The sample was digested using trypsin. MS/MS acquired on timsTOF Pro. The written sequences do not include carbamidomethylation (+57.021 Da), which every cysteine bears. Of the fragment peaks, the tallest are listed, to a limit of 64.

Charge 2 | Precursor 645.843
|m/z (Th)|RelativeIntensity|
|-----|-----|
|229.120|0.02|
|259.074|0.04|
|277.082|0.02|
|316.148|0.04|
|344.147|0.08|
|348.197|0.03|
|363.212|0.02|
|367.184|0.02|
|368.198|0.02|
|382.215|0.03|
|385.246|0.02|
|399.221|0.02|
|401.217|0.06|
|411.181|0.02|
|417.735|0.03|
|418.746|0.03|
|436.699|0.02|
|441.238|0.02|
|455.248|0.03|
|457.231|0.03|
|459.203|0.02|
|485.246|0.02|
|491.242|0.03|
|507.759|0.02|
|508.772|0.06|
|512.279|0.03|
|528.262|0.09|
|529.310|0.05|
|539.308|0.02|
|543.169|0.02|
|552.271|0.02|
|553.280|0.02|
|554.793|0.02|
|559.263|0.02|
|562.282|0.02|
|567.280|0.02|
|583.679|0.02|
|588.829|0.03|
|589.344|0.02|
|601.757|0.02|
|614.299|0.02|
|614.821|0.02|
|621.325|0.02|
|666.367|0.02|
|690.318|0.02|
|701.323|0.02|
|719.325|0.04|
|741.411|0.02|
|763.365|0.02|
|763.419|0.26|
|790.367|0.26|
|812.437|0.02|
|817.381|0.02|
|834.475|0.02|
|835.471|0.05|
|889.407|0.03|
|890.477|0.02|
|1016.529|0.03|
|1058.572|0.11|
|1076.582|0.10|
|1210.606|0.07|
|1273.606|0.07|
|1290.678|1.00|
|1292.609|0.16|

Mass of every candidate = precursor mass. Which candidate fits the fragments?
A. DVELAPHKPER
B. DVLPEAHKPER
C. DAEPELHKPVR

Final answer: A, DVELAPHKPER. A count of matched b and y ions gives 12 for A, 5 for B and 0 for C.

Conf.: 0.99
Fragment ions: {"401.217": "y3", "529.310": "y4", "666.367": "y5", "763.419": "y6", "382.215": "y6²⁺", "834.475": "y7", "417.735": "y7²⁺", "1076.582": "y9", "344.147": "b3", "457.231": "b4", "528.262": "b5", "890.477": "b8", "512.279": "y4-NH3", "1058.572": "y9-H2O", "316.148": "a3", "1290.678": "precursor", "363.212": "internal-PHK"}